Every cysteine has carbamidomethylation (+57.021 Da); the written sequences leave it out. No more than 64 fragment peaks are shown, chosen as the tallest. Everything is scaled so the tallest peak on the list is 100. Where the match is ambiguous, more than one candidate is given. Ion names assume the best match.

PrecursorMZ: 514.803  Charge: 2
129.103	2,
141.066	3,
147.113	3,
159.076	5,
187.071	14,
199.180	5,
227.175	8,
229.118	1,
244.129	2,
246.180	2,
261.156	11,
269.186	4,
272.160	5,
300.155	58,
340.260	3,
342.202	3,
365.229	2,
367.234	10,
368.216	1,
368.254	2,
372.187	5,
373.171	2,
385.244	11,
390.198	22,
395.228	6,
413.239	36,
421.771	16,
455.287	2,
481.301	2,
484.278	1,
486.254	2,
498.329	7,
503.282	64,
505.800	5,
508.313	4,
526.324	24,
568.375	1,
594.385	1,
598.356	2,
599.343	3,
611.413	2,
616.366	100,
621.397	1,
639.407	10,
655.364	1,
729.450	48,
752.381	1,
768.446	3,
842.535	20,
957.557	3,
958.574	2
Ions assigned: [(147.11, "y_1"), (261.16, "y_2"), (390.20, "y_3"), (503.28, "y_4"), (616.37, "y_5"), (729.45, "y_6"), (365.23, "y_6^2"), (842.54, "y_7"), (421.77, "y_7^2"), (957.56, "y_8"), (187.07, "b_2"), (300.16, "b_3"), (413.24, "b_4"), (526.32, "b_5"), (639.41, "b_6"), (768.45, "b_7"), (129.10, "y_1-18"), (244.13, "y_2-17"), (372.19, "y_3-18"), (373.17, "y_3-17"), (486.25, "y_4-17"), (598.36, "y_5-18"), (599.34, "y_5-17"), (395.23, "b_4-18"), (508.31, "b_5-18"), (621.40, "b_6-18"), (159.08, "a_2"), (272.16, "a_3"), (385.24, "a_4"), (498.33, "a_5"), (611.41, "a_6"), (505.80, "prec-18^2"), (199.18, "internal LL-28"), (227.18, "internal LL"), (229.12, "internal DL"), (340.26, "internal LLL"), (342.20, "internal DLL"), (455.29, "internal DLLL")]
Call: ADLLLLENK (confident)
Mods: none
Monoisotopic mass: 1027.5914 Da
Residues whose order the peaks leave open: none

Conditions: Sample details: run type: standard. Precursor fragmentation: HCD. Origin: chemical peptide synthesis.